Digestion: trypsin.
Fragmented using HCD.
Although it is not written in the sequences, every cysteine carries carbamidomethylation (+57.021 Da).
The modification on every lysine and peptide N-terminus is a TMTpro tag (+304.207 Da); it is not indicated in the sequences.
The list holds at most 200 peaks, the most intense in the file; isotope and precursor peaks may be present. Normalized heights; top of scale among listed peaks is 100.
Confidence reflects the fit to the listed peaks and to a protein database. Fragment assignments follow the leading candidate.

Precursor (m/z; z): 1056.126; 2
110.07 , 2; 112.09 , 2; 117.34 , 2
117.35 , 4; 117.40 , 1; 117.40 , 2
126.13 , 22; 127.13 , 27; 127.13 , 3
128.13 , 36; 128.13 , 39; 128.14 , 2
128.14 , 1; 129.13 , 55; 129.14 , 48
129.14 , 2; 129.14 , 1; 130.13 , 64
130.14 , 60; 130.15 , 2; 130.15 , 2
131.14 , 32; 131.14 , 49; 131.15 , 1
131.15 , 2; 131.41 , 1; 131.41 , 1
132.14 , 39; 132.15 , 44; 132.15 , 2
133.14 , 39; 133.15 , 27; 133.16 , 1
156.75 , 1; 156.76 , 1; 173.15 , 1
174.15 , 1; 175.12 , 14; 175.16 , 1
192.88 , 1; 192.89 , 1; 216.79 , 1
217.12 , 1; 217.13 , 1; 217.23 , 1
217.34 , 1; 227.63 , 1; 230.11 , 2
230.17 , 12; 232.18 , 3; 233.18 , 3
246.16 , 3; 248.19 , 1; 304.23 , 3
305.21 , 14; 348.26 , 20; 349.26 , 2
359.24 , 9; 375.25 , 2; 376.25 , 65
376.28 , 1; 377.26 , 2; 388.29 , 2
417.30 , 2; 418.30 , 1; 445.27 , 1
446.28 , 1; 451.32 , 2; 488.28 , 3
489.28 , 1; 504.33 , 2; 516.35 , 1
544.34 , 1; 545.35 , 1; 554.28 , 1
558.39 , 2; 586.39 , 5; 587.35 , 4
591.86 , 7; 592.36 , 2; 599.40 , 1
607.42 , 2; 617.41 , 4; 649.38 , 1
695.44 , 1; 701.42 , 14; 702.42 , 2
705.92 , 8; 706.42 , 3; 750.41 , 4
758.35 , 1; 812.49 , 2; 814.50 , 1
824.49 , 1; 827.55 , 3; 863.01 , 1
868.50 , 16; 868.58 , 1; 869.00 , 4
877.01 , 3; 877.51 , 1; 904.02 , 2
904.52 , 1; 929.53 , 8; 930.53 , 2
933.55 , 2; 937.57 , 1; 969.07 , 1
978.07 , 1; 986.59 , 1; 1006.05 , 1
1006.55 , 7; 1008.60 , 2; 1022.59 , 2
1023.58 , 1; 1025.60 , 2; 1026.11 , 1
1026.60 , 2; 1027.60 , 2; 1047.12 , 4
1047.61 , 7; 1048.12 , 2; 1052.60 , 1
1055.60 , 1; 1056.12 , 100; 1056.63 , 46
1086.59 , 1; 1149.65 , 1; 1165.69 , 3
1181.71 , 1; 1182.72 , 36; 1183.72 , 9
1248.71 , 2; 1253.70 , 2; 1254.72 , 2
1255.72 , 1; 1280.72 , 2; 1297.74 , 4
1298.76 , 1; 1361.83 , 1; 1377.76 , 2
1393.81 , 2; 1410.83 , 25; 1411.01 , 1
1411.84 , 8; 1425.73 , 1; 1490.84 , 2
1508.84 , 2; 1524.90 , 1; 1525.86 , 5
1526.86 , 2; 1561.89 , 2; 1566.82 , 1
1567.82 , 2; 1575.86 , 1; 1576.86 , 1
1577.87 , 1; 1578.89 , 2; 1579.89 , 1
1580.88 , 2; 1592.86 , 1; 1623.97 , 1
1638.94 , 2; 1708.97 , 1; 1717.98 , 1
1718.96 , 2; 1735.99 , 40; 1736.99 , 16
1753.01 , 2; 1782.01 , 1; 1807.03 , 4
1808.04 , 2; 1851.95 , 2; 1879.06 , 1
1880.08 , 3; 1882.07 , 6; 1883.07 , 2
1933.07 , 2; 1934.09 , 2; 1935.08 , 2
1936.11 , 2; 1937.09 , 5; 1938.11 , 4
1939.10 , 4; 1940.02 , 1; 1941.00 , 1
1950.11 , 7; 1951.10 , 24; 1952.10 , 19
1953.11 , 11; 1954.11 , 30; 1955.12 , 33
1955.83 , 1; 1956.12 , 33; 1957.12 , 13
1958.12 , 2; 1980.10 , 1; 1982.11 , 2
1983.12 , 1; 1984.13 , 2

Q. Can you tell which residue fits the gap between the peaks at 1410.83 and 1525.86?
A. A gap of 115.03 fits aspartate (D), residue mass 115.03.

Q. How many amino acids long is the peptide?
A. Its length is 13 residues.

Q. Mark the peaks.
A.
| m/z | ion |
|---|---|
| 175.12 | y1 |
| 246.16 | y2 |
| 359.24 | y3 |
| 488.28 | y4 |
| 587.35 | y5 |
| 750.41 | y6 |
| 1182.72 | y7 |
| 591.86 | y7^2+ |
| 1297.74 | y8 |
| 649.38 | y8^2+ |
| 1410.83 | y9 |
| 705.92 | y9^2+ |
| 1525.86 | y10 |
| 1638.94 | y11 |
| 1735.99 | y12 |
| 868.50 | y12^2+ |
| 376.25 | b1 |
| 586.39 | b3 |
| 701.42 | b4 |
| 814.50 | b5 |
| 929.53 | b6 |
| 1361.83 | b7 |
| 1524.90 | b8 |
| 1623.97 | b9 |
| 812.49 | b9^2+ |
| 1753.01 | b10 |
| 877.01 | b10^2+ |
| 933.55 | b11^2+ |
| 969.07 | b12^2+ |
| 1165.69 | y7-NH3 |
| 1280.72 | y8-NH3 |
| 1393.81 | y9-NH3 |
| 1508.84 | y10-NH3 |
| 1717.98 | y12-H2O |
| 1718.96 | y12-NH3 |
| 348.26 | a1 |
| 558.39 | a3 |
| 1047.12 | precursor-H2O^2+ |
| 1047.61 | precursor-NH3^2+ |
| 1056.12 | precursor^2+ |
| 554.28 | internal PLDLD |
| 695.44 | internal KYV |
| 824.49 | internal LDKY |
| 986.59 | internal PLDLDK |
| 112.09 | imm(R-NH3) |
| 305.21 | cleaved tag |
| 126.13 | tag reporter |
| 127.13 | tag reporter |
| 127.13 | tag reporter |
| 128.13 | tag reporter |
| 128.13 | tag reporter |
| 128.14 | tag reporter |
| 128.14 | tag reporter |
| 129.13 | tag reporter |
| 129.14 | tag reporter |
| 129.14 | tag reporter |
| 129.14 | tag reporter |
| 130.13 | tag reporter |
| 130.14 | tag reporter |
| 130.15 | tag reporter |
| 130.15 | tag reporter |
| 131.14 | tag reporter |
| 131.14 | tag reporter |
| 131.15 | tag reporter |
| 131.15 | tag reporter |
| 132.14 | tag reporter |
| 132.15 | tag reporter |
| 132.15 | tag reporter |
| 133.14 | tag reporter |
| 133.15 | tag reporter |
| 133.16 | tag reporter |
| 349.26 | a1 M+1 |
| 377.26 | b1 M+1 |
| 489.28 | y4 M+1 |
| 592.36 | y7^2+ M+1 |
| 702.42 | b4 M+1 |
| 706.42 | y9^2+ M+1 |
| 869.00 | y12^2+ M+1 |
| 877.51 | b10^2+ M+1 |
| 930.53 | b6 M+1 |
| 1048.12 | precursor-NH3^2+ M+1 |
| 1056.63 | precursor^2+ M+1 |
| 1183.72 | y7 M+1 |
| 1411.84 | y9 M+1 |
| 1526.86 | y10 M+1 |
| 1736.99 | y12 M+1 |

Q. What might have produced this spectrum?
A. APLDLDKYVEIAR, confident, 99%